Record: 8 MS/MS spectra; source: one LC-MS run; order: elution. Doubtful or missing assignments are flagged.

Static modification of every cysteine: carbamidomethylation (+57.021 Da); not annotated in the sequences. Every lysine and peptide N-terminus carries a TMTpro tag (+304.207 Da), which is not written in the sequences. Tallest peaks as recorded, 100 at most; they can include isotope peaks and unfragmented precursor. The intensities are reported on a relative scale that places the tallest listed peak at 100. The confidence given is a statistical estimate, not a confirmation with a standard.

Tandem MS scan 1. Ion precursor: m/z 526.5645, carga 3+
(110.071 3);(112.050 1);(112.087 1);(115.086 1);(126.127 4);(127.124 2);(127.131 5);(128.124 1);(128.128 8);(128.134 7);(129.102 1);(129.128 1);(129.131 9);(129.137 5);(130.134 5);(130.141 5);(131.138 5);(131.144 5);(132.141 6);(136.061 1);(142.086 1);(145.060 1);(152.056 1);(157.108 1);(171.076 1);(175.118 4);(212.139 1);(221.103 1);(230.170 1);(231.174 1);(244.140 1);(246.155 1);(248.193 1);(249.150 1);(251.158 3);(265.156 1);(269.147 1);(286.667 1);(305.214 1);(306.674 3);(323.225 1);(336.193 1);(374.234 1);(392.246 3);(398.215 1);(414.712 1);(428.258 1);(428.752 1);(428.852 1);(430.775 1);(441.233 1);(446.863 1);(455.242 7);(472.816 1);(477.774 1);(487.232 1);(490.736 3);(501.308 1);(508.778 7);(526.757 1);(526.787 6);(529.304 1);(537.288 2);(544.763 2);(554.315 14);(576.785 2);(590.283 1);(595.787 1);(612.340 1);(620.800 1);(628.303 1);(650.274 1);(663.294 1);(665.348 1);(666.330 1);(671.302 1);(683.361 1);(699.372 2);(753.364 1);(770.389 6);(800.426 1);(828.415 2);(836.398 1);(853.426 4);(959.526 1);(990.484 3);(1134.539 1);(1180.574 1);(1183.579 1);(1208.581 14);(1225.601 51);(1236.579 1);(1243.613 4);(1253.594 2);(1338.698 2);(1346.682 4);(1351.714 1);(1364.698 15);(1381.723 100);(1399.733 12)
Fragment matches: y1 at 175.118 | b1 at 392.246 | b2 at 529.304 | b2 2+ at 265.156 | y1-H2O at 157.108 | y2-H3PO4 at 244.140 | y4-H3PO4 2+ at 249.150 | y5-H3PO4 at 554.315 | y6-H3PO4 at 683.361 | y7-H3PO4 at 770.389 | b3-H3PO4 at 612.340 | b3-H3PO4 2+ at 306.674 | b4-H3PO4 at 699.372 | b5-H3PO4 at 828.415 | b5-H3PO4 2+ at 414.712 | a2 at 501.308 | immonium H at 110.071 | immonium R-NH3 at 112.087 | tag ion at 305.214 | reporter ion at 126.127 | reporter ion at 127.124 | reporter ion at 127.131 | reporter ion at 128.124 | reporter ion at 128.128 | reporter ion at 128.134 | reporter ion at 129.128 | reporter ion at 129.131 | reporter ion at 129.137 | reporter ion at 130.134 | reporter ion at 130.141 | reporter ion at 131.138 | reporter ion at 131.144 | reporter ion at 132.141
Peptide matches:
  SHT[Phospho]SEGPRS[Phospho]R (fairly high, 90%)
Chemical formula: C51[13C]7H99N19[15N]2O26P2
Matched intensity: 29%
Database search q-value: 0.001
Taxon: Mus musculus
Observed mass: 1576.672 Da

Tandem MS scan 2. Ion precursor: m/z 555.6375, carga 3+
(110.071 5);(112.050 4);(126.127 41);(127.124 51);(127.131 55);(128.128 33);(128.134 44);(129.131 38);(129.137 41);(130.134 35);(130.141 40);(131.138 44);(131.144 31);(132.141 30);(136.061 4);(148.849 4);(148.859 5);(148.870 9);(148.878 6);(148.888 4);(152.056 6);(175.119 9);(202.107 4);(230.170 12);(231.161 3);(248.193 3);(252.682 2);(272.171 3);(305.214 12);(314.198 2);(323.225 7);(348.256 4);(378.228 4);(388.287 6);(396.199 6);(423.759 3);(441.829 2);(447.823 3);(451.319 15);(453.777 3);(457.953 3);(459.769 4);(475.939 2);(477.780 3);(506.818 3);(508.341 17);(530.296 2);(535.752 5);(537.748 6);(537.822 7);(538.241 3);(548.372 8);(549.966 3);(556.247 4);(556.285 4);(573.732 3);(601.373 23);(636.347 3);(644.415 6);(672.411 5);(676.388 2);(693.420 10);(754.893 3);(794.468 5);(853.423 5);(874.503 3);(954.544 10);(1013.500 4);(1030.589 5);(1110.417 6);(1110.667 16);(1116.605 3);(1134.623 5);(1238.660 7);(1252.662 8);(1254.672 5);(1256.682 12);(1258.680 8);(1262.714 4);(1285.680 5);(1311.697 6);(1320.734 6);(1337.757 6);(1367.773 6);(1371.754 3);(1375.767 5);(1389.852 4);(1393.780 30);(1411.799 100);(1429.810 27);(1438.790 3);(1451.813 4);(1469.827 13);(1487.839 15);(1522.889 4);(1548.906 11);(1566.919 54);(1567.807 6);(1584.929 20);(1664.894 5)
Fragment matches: y1 at 451.319 | y2 at 508.341 | y4 at 693.420 | y5 at 794.468 | b1 2+ at 231.161 | y4-NH3 at 676.388 | b3-H3PO4 at 601.373 | b4-H3PO4 at 672.411 | b5-H2O at 853.423 | b6-H3PO4 at 874.503 | b8-H3PO4 2+ at 530.296 | b9-H3PO4 at 1116.605 | prec-NH3 3+ at 549.966 | prec at 1664.894 | tag ion at 305.214 | reporter ion at 126.127 | reporter ion at 127.124 | reporter ion at 127.131 | reporter ion at 128.128 | reporter ion at 128.134 | reporter ion at 129.131 | reporter ion at 129.137 | reporter ion at 130.134 | reporter ion at 130.141 | reporter ion at 131.138 | reporter ion at 131.144 | reporter ion at 132.141
Peptide matches:
  RAS[Phospho]ATTGQGK (fairly high, 90%)
Chemical formula: C54[13C]14H120N17[15N]4O24P
Matched intensity: 50%
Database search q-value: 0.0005
Taxon: Mus musculus
Observed mass: 1663.891 Da

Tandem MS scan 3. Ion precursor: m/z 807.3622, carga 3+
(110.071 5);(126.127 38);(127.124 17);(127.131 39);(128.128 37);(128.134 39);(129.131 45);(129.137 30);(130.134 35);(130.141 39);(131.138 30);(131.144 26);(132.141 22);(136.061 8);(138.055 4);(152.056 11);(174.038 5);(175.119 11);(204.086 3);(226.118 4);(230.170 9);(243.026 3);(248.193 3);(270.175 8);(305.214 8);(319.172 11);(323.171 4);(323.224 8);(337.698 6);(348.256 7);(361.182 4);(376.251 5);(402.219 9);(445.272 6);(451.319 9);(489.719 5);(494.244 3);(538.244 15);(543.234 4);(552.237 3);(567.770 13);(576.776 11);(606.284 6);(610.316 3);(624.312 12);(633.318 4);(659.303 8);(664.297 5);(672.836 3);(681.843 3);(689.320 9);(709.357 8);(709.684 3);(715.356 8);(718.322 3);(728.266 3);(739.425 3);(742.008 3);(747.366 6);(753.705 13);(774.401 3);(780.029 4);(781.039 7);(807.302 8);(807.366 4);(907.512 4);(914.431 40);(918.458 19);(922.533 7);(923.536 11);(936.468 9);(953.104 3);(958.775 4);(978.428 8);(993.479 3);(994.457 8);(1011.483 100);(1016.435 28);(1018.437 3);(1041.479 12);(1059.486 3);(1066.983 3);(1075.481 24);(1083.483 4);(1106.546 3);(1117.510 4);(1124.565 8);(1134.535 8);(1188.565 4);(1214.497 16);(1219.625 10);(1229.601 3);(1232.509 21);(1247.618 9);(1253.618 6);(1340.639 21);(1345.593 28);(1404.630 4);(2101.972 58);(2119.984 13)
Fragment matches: y1 at 175.119 | y3 at 319.172 | y6 at 606.284 | y9 at 978.428 | y9 2+ at 489.719 | y10 at 1075.481 | y10 2+ at 538.244 | y11 at 1188.565 | y12 2+ at 659.303 | y13 at 1404.630 | b6 at 1016.435 | b7 2+ at 552.237 | b8 at 1232.509 | b9 at 1345.593 | y7-CH4SO at 689.320 | y9-CH4SO at 914.431 | y10-CH4SO at 1011.483 | y11-CH4SO at 1124.565 | y12-CH4SO at 1253.618 | y13-CH4SO at 1340.639 | b4-H3PO4 2+ at 337.698 | b5-H3PO4 2+ at 402.219 | b6-H3PO4 at 918.458 | b7-H2O 2+ at 543.234 | b8-H3PO4 at 1134.535 | b8-H2O at 1214.497 | b8-H3PO4 2+ at 567.770 | b9-H3PO4 at 1247.618 | b9-H3PO4 2+ at 624.312 | b9-H2O 2+ at 664.297 | b10-H3PO4 2+ at 672.836 | prec 3+ at 807.366 | int(PPQ) at 323.171 | tag ion at 305.214 | reporter ion at 126.127 | reporter ion at 127.124 | reporter ion at 127.131 | reporter ion at 128.128 | reporter ion at 128.134 | reporter ion at 129.131 | reporter ion at 129.137 | reporter ion at 130.134 | reporter ion at 130.141 | reporter ion at 131.138 | reporter ion at 131.144 | reporter ion at 132.141
Peptide matches:
  GSRS[Phospho]EDSELPPQM[Oxidation]ASEGSR (medium, 65%)
  GS[Phospho]RSEDSELPPQM[Oxidation]ASEGSR (very low, 35%)
Taxon: Mus musculus
Observed mass: 2419.065 Da

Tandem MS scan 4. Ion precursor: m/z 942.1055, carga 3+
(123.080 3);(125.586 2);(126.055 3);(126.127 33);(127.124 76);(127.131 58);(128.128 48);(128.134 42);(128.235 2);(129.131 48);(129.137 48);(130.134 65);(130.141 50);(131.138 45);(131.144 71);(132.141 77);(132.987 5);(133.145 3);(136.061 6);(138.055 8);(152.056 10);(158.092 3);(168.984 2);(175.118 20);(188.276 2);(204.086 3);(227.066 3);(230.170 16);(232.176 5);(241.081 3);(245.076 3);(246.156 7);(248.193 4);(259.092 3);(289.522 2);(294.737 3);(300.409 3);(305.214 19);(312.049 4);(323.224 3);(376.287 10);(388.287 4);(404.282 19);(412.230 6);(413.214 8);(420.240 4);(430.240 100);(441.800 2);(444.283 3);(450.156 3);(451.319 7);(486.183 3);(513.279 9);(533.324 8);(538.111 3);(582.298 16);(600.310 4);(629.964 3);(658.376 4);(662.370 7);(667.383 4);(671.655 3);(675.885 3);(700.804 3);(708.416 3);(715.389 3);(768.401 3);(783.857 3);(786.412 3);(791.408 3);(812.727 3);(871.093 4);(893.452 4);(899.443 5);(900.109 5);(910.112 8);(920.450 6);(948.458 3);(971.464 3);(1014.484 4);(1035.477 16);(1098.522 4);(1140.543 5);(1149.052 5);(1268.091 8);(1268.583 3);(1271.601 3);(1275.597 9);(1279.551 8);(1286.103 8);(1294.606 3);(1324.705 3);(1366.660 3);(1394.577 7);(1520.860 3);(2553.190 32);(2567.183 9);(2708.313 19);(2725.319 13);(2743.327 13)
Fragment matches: y1 at 175.118 | y2 at 246.156 | y4 at 430.240 | b1 at 404.282 | b2 at 533.324 | b3 at 662.370 | b4 at 791.408 | b5 at 920.450 | b6 at 1035.477 | b8 at 1279.551 | b9 at 1394.577 | b12 2+ at 1014.484 | y1-NH3 at 158.092 | y4-H2O at 412.230 | y4-NH3 at 413.214 | y5-H3PO4 at 513.279 | y6-H3PO4 at 600.310 | y8-H3PO4 at 786.412 | b14-H2O 2+ at 1098.522 | b15-H3PO4 2+ at 1149.052 | a1 at 376.287 | int(ED-H2O) at 227.066 | int(EE-H2O) at 241.081 | int(ED) at 245.076 | int(EE) at 259.092 | tag ion at 305.214 | reporter ion at 126.127 | reporter ion at 127.124 | reporter ion at 127.131 | reporter ion at 128.128 | reporter ion at 128.134 | reporter ion at 129.131 | reporter ion at 129.137 | reporter ion at 130.134 | reporter ion at 130.141 | reporter ion at 131.138 | reporter ion at 131.144 | reporter ion at 132.141 | reporter ion at 133.145
Peptide matches:
  VEEEEDEDDNKSVST[Phospho]PSAR (fairly high, 95%)
Chemical formula: C100[13C]14H185N26[15N]4O50P
Matched intensity: 74%
Taxon: Mus musculus
Observed mass: 2823.295 Da

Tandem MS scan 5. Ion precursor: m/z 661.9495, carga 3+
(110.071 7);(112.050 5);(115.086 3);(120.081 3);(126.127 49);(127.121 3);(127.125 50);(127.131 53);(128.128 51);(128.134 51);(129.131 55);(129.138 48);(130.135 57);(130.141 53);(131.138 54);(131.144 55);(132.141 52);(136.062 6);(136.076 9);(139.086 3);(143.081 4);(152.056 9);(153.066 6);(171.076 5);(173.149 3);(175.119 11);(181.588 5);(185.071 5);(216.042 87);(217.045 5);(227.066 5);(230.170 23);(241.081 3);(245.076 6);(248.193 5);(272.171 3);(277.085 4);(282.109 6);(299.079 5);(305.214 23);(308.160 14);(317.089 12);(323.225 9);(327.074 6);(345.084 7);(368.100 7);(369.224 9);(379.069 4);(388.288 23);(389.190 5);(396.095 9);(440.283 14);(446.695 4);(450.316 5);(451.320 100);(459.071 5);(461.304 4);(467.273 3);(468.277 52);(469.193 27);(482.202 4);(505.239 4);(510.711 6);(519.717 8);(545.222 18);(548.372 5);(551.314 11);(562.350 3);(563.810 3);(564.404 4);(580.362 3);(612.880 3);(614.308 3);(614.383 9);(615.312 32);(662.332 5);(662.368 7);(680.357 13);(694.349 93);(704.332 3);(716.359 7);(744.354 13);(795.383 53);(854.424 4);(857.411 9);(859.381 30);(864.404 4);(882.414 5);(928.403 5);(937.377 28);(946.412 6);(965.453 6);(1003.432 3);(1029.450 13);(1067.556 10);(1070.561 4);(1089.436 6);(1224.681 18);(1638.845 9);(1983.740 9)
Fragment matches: y1 at 451.320 | y2 at 694.349 | y3 at 937.377 | y3 2+ at 469.193 | y4 2+ at 519.717 | b1 at 468.277 | b2 at 615.312 | b3 at 744.354 | b4 at 859.381 | b5 at 946.412 | y4-H2O 2+ at 510.711 | b2-CH4SO at 551.314 | b3-CH4SO at 680.357 | b4-CH4SO at 795.383 | b5-CH4SO at 882.414 | b5-H2O at 928.403 | b6-H2O at 1029.450 | a1 at 440.283 | a3 at 716.359 | int(ED-H2O) at 227.066 | int(ED) at 245.076 | int(M[Oxidation]E) at 277.085 | int(TY[Phospho]-CO) at 317.089 | int(TY[Phospho]-H2O) at 327.074 | int(TY[Phospho]) at 345.084 | immonium Y at 136.076 | immonium Y(ph) at 216.042 | tag ion at 305.214 | reporter ion at 126.127 | reporter ion at 127.121 | reporter ion at 127.125 | reporter ion at 127.131 | reporter ion at 128.128 | reporter ion at 128.134 | reporter ion at 129.131 | reporter ion at 129.138 | reporter ion at 130.135 | reporter ion at 130.141 | reporter ion at 131.138 | reporter ion at 131.144 | reporter ion at 132.141 | immonium Y(ph) isotope at 217.045
Peptide matches:
  YM[Oxidation]EDSTY[Phospho]Y[Phospho]K (fairly high, 95%)
Chemical formula: C70[13C]14H126N12[15N]4O32P2S
Matched intensity: 77%
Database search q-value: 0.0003
Taxon: Mus musculus
Observed mass: 1982.827 Da

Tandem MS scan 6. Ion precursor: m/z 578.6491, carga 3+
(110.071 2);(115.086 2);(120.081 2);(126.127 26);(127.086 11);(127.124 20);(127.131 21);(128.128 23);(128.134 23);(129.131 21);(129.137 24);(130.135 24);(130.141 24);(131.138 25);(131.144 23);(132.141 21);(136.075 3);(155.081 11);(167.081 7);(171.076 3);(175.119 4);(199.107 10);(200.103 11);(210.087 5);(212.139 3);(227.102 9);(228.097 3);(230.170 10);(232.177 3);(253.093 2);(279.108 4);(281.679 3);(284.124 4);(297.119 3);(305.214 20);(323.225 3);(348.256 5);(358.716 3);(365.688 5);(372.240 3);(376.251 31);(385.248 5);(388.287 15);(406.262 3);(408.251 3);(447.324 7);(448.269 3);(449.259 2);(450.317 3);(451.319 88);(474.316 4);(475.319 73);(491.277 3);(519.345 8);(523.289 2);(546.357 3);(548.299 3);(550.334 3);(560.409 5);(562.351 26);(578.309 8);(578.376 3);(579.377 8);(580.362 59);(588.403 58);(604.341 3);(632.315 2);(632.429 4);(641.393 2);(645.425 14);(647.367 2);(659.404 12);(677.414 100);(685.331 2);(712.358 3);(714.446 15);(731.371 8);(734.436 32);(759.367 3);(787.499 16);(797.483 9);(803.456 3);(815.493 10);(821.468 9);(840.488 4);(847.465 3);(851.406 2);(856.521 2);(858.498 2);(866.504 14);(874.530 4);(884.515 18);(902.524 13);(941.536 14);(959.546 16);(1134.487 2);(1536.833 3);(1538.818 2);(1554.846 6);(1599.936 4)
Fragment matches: y1 at 451.319 | y2 at 580.362 | y3 at 677.414 | y4 at 734.436 | y5 at 821.468 | b1 at 376.251 | b2 at 475.319 | b3 at 588.403 | b4 at 645.425 | y2-H2O at 562.351 | y2-H2O 2+ at 281.679 | y3-H2O at 659.404 | y4-H2O 2+ at 358.716 | y5-H2O at 803.456 | b5-H3PO4 at 714.446 | b6-H3PO4 at 815.493 | b7-H3PO4 at 902.524 | b8-H3PO4 at 959.546 | a1 at 348.256 | a2 at 447.324 | a3 at 560.409 | int(GP-CO) at 127.086 | int(GP) at 155.081 | int(PE-CO) at 199.107 | int(PE) at 227.102 | int(GPE) at 284.124 | tag ion at 305.214 | reporter ion at 126.127 | reporter ion at 127.124 | reporter ion at 127.131 | reporter ion at 128.128 | reporter ion at 128.134 | reporter ion at 129.131 | reporter ion at 129.137 | reporter ion at 130.135 | reporter ion at 130.141 | reporter ion at 131.138 | reporter ion at 131.144 | reporter ion at 132.141
Peptide matches:
  AVLGS[Phospho]TSGPEK (fairly high, 90%)
  AVLGST[Phospho]SGPEK (very low, 10%)
Chemical formula: C60[13C]14H127N14[15N]4O26P
Matched intensity: 76%
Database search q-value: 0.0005
Taxon: Mus musculus
Observed mass: 1732.925 Da

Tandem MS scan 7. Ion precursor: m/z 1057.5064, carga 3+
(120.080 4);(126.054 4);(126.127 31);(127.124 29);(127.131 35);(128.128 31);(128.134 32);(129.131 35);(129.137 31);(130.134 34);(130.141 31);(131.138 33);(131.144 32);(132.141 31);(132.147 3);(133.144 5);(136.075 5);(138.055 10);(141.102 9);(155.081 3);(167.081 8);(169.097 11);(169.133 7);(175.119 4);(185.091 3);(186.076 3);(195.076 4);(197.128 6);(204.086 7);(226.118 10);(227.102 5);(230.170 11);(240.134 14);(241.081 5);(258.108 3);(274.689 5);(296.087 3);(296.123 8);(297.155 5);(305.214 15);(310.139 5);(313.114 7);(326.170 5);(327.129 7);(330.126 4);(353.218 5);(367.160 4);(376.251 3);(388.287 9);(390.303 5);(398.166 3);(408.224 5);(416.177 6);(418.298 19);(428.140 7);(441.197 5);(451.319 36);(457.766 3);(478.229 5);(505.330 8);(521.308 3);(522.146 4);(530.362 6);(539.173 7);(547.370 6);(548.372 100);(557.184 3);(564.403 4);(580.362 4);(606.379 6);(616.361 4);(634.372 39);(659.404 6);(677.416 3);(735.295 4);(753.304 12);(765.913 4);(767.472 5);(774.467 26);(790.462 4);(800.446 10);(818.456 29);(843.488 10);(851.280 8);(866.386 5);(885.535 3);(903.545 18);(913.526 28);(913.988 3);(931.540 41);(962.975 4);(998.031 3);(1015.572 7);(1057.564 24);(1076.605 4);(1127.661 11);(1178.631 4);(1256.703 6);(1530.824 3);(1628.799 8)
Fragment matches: y1 at 451.319 | y2 at 548.372 | y2 2+ at 274.689 | y3 at 677.416 | y4 at 774.467 | b1 at 418.298 | b2 at 505.330 | b3 at 634.372 | b5 at 818.456 | b6 at 931.540 | b8 at 1127.661 | b9 at 1256.703 | y2-H2O at 530.362 | y3-H2O at 659.404 | y5-H3PO4 at 843.488 | y6-H3PO4 2+ at 457.766 | y7-H3PO4 at 1015.572 | y8-H3PO4 at 1178.631 | b3-H2O at 616.361 | b5-H2O at 800.446 | b6-H2O at 913.526 | a1 at 390.303 | a3 at 606.379 | a5 at 790.462 | a6 at 903.545 | int(PS-H2O) at 167.081 | int(PV-CO) at 169.133 | int(PS) at 185.091 | int(PV) at 197.128 | int(EP) at 227.102 | int(PVE) at 326.170 | int(PVED) at 441.197 | immonium Y at 136.075 | tag ion at 305.214 | reporter ion at 126.127 | reporter ion at 127.124 | reporter ion at 127.131 | reporter ion at 128.128 | reporter ion at 128.134 | reporter ion at 129.131 | reporter ion at 129.137 | reporter ion at 130.134 | reporter ion at 130.141 | reporter ion at 131.138 | reporter ion at 131.144 | reporter ion at 132.141 | reporter ion at 132.147 | reporter ion at 133.144
Peptide matches:
  LSEPSLPVEDS[Phospho]QDLYTAS[Phospho]PEPK (fairly high, 85%)
  LSEPSLPVEDSQDLY[Phospho]TAS[Phospho]PEPK (very low, 10%)
Chemical formula: C121[13C]14H216N26[15N]4O52P2
Matched intensity: 74%
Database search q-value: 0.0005
Taxon: Mus musculus
Observed mass: 3169.497 Da

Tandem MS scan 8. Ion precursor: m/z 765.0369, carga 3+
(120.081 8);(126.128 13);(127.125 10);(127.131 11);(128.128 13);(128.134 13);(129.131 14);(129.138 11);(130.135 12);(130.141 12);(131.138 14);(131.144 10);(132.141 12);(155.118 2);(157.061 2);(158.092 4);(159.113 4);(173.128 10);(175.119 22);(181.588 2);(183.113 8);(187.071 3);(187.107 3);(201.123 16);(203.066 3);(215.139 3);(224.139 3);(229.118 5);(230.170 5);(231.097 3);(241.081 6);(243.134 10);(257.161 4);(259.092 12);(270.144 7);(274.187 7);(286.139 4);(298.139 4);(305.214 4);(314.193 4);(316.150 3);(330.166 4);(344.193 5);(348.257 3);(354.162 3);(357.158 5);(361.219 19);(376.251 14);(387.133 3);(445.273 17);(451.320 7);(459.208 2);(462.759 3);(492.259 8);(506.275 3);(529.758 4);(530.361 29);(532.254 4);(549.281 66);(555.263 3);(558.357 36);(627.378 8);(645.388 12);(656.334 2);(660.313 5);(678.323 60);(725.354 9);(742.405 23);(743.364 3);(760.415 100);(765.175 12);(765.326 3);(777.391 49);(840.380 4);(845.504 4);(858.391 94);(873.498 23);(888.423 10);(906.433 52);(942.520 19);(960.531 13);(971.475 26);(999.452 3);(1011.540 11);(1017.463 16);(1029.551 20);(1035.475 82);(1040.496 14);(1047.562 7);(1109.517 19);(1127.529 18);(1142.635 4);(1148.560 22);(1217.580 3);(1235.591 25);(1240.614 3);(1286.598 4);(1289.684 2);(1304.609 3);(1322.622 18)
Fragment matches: y1 at 175.119 | y2 at 274.187 | y3 at 361.219 | y4 at 492.259 | y5 at 549.281 | y6 at 678.323 | y7 at 777.391 | y8 at 906.433 | y9 at 1035.475 | y10 at 1148.560 | y11 at 1235.591 | y12 at 1322.622 | b1 at 376.251 | b3 at 656.334 | b4 at 743.364 | b5 at 858.391 | b6 at 971.475 | y1-NH3 at 158.092 | y2-NH3 at 257.161 | y3-NH3 at 344.193 | y5-NH3 at 532.254 | y6-H2O at 660.313 | y8-H2O at 888.423 | y9-H2O at 1017.463 | y11-H2O at 1217.580 | y12-H2O at 1304.609 | b2-H3PO4 at 445.273 | b3-H3PO4 at 558.357 | b4-H3PO4 at 645.388 | b4-H2O at 725.354 | b5-H3PO4 at 760.415 | b5-H2O at 840.380 | b6-H3PO4 at 873.498 | b7-H3PO4 at 960.531 | b7-H2O at 1040.496 | b8-H3PO4 at 1047.562 | b8-H2O at 1127.529 | b9-H2O at 1240.614 | b10-H3PO4 at 1289.684 | a1 at 348.257 | int(SV-CO) at 159.113 | int(LS-CO) at 173.128 | int(LS-H2O) at 183.113 | int(EG) at 187.071 | int(SV) at 187.107 | int(LS) at 201.123 | int(SD) at 203.066 | int(LE-CO) at 215.139 | int(DL) at 229.118 | int(EE-CO) at 231.097 | int(EE-H2O) at 241.081 | int(LE) at 243.134 | int(EE) at 259.092 | int(VEG) at 286.139 | int(LSD-H2O) at 298.139 | int(LSD) at 316.150 | int(SLE) at 330.166 | int(SLEE) at 459.208 | tag ion at 305.214 | reporter ion at 126.128 | reporter ion at 127.125 | reporter ion at 127.131 | reporter ion at 128.128 | reporter ion at 128.134 | reporter ion at 129.131 | reporter ion at 129.138 | reporter ion at 130.135 | reporter ion at 130.141 | reporter ion at 131.138 | reporter ion at 131.144 | reporter ion at 132.141
Peptide matches:
  AS[Phospho]LSDLSSLEEVEGMSVR (high, 99%)
Chemical formula: C86[13C]7H159N22[15N]2O38PS
Matched intensity: 84%
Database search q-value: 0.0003
Taxon: Mus musculus
Observed mass: 2292.089 Da

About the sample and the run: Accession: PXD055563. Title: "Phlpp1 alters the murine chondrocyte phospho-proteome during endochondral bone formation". The sample derives from Mus musculus. Recorded for this sample: material: chondrocytes; extract: phosphopeptide enriched (Fe-NTA); fraction: 12. The proteins underwent trypsin digestion. The instrument in this experiment was Orbitrap Fusion Lumos.